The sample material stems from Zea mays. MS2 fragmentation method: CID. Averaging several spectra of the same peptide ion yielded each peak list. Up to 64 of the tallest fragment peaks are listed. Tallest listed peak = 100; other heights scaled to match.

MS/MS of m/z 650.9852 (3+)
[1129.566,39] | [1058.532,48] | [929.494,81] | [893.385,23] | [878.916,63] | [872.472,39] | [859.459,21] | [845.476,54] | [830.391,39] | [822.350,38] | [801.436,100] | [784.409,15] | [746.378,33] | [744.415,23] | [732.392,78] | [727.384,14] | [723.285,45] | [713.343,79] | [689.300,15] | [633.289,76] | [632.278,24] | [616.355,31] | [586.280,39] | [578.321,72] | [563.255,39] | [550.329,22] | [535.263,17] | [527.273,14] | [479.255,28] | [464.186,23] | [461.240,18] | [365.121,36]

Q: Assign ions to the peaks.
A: 616.355 (y5) | 744.415 (y6) | 801.436 (y7) | 872.472 (y8) | 929.494 (y9) | 1058.532 (y10) | 1129.566 (y11) | 365.121 (b3) | 464.186 (b4) | 563.255 (b5) | 723.285 (b6) | 822.350 (b7) | 893.385 (b8) | 727.384 (y6-NH3) | 784.409 (y7-NH3) | 535.263 (a5)

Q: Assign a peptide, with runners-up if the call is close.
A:
  GFC[+57.0215]VVC[+57.0215]VAEGAGQDLLQK (0.99)

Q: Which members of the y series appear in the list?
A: y5, y6, y7, y8, y9, y10 and y11.